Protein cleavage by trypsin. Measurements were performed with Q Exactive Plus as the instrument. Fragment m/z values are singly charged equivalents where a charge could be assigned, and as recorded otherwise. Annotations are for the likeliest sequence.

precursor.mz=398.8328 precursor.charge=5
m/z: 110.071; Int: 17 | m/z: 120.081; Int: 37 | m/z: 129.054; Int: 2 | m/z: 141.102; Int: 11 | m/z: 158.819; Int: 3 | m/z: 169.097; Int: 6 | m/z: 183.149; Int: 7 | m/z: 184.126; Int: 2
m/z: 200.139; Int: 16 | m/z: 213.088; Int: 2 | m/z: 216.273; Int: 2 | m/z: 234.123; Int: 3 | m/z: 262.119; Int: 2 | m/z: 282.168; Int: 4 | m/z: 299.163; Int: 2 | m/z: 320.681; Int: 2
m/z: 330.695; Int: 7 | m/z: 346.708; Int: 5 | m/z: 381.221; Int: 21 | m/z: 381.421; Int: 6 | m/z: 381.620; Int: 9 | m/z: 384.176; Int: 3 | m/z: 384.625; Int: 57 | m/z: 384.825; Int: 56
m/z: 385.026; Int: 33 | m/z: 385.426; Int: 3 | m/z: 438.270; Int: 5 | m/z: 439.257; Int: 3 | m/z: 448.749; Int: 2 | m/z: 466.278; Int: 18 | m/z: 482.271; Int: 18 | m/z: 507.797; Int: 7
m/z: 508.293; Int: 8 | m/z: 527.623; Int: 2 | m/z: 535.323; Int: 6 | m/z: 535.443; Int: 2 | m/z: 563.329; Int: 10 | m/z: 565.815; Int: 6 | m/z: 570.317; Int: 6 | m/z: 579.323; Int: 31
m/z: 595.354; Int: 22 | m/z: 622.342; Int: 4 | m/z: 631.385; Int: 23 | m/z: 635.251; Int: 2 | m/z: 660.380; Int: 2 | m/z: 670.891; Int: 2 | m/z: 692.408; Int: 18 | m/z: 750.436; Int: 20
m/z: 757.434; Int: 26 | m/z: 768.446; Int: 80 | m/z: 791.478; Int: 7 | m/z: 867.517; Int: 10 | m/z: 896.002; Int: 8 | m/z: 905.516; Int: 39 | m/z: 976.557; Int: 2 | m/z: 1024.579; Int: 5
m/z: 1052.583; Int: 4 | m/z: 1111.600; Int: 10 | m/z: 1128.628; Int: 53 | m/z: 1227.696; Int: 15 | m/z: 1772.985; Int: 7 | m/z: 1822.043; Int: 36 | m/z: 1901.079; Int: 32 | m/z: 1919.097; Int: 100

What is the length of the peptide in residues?
Residue count: 17.

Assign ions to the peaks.
631.385: y5; 768.446: y6; 867.517: y7; 507.797: y8 2+; 1128.628: y9; 1227.696: y10; 670.891: y11 2+; 1822.043: y15; 1919.097: y16; 384.625: y16 5+; 169.097: b2; 976.557: b9; 200.139: y3-NH3 2+; 750.436: y6-H2O; 1111.600: y9-NH3; 1901.079: y16-H2O; 141.102: a2; 213.088: int. PD; 234.123: int. NF-CO; 262.119: int. NF; 482.271: int. IRPD; 579.323: int. PIRPD; 692.408: int. PIRPDI; 110.071: H immonium; 120.081: F immonium; 384.825: y16 5+ isotope; 385.026: y16 5+ 2nd isotope

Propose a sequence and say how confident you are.
APIRPDIVNFVHTNLRK - 99%